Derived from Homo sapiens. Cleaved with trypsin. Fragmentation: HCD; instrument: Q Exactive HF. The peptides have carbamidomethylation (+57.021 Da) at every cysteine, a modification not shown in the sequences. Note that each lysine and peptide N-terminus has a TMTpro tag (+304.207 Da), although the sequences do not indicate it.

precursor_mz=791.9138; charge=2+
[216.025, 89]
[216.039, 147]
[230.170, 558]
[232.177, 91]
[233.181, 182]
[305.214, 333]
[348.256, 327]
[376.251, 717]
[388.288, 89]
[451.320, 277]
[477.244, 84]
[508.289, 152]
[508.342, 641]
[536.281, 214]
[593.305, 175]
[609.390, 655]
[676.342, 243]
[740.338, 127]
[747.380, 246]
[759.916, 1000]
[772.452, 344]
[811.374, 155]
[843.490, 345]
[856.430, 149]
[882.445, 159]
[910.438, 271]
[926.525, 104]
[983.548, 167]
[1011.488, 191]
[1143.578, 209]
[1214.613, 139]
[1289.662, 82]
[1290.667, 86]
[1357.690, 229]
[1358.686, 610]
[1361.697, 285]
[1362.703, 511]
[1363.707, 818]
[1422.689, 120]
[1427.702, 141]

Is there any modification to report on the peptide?
Yes, the peptide bears oxidation on M4.

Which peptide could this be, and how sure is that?
1. ACGM(+15.99)AYTGK, 99%

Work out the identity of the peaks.
305.214 [intact tag], 348.256 [a1], 376.251 [b1], 451.320 [y1], 508.289 [a2], 508.342 [y2], 536.281 [b2], 593.305 [b3], 609.390 [y3], 676.342 [b4-CH4SO], 740.338 [b4], 747.380 [b5-CH4SO], 759.916 [precursor-CH4SO²⁺], 772.452 [y4], 811.374 [b5], 843.490 [y5], 910.438 [b6-CH4SO], 926.525 [y6-CH4SO], 983.548 [y7-CH4SO], 1011.488 [b7-CH4SO], 1143.578 [y8-CH4SO]

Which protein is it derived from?
Transketolase-like protein 1 (TKTL1, P51854), residues 103 to 111 (other genes whose proteins hold it: 2).

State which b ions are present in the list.
b1, b2, b3, b4 and b5.

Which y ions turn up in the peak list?
y1, y2, y3, y4 and y5.